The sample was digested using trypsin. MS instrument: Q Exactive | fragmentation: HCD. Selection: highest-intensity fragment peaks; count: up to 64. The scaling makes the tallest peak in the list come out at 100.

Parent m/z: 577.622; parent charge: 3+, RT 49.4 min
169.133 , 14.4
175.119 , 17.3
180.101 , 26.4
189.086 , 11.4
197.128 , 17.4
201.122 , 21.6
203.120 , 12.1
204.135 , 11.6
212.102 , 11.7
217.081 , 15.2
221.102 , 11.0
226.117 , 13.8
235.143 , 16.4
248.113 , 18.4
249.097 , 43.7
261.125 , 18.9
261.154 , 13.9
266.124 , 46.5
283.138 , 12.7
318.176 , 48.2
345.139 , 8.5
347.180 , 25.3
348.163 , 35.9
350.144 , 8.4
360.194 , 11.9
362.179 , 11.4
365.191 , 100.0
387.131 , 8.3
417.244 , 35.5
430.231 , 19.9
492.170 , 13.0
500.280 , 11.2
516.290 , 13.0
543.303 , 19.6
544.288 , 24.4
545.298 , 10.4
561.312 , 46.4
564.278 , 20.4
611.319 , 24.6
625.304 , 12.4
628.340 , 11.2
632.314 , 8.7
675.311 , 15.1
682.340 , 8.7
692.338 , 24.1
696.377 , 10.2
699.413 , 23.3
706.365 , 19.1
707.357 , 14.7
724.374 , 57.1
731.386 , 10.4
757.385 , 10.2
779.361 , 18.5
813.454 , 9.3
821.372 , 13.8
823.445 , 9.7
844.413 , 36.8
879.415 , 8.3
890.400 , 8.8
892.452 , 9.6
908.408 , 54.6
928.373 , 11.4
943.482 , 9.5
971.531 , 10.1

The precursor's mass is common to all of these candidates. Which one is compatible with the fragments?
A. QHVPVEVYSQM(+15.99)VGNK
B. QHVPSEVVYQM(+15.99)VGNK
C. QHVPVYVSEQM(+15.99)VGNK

C. Counting the matched b and y ions gives 10 for A, 8 for B and 12 for C.

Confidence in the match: 99%
Assignments:
  365.191 b3
  724.374 b6
  908.408 y8
  318.176 y3
  266.124 b2
  561.312 b5
  249.097 b2-NH3
  844.413 y8-CH4SO
  348.163 b3-NH3
  417.244 y4
  347.180 b3-H2O
  544.288 b5-NH3
  692.338 y6
  564.278 y5
  543.303 b5-H2O
  706.365 b6-H2O
  248.113 b2-H2O
  197.128 internal VP
  217.081 internal SE
  675.311 y6-NH3
  169.133 internal VP-CO
  261.154 y2
  821.372 y7
  492.170 internal SEQM(+15.99)
  189.086 internal SE-CO
  628.340 y6-CH4SO
  500.280 y5-CH4SO
  757.385 y7-CH4SO
  696.377 a6
  823.445 b7
  943.482 y9-CH4SO
  890.400 y8-H2O
  345.139 internal SEQ